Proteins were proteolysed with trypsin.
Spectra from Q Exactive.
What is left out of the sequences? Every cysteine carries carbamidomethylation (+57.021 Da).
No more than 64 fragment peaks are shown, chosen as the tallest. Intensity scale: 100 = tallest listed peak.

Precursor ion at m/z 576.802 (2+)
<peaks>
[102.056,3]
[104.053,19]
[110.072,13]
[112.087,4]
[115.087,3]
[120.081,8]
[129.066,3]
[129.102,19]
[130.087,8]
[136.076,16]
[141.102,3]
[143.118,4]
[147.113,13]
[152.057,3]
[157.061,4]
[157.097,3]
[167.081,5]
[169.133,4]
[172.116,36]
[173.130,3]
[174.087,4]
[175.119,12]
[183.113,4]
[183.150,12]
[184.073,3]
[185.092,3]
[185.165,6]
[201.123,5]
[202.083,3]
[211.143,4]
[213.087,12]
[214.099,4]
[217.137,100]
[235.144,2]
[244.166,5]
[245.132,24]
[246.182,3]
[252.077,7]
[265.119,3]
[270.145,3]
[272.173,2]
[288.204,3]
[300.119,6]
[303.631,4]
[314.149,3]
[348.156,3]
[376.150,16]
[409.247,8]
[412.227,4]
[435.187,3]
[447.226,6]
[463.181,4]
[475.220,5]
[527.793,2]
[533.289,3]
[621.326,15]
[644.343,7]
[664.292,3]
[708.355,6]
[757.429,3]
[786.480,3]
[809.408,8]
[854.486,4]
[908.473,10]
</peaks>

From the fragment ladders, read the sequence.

Precursor (2+) at m/z 576.802: neutral mass 1151.589 Da.

Start at 19.018 (water plus a proton) and follow the y series from the C-terminus:
y1 147.113: +128.095 = K
y2 246.182: +99.069 = V
y3 409.247: +163.065 = Y
y5 621.326: +212.079 = a gap (could be D + P, in either order)
y6 708.355: +87.029 = S
y7 809.408: +101.053 = T
y8 908.473: +99.065 = V
Spacing between the final y ion and MH+: 244.12 = a gap (could be F + P, or L/I + M, in either order)

Partial sequence: {244.12}VTS{212.079}YVK.

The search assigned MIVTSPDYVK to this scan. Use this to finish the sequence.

The gap of 244.12 is MI, calculated 244.125.
The gap of 212.079 is PD, calculated 212.080.
Peptide mass: 1151.590 Da (calculated).

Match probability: 0.99
Peak assignments: 217.14 a2; 245.13 b2; 104.05 M immonium; 129.10 y1-H2O; 136.08 Y immonium; 376.15 int. PDY; 621.33 y5; 147.11 y1; 213.09 int. PD; 908.47 y8; 130.09 y1-NH3; 409.25 y3; 809.41 y7; 708.36 y6; 300.12 int. SPD; 201.12 int. VT; 475.22 int. PDYV; 167.08 int. SP-H2O; 463.18 int. SPDY; 183.11 int. VT-H2O; 185.09 int. SP; 246.18 y2; 157.10 int. SP-CO; 173.13 int. VT-CO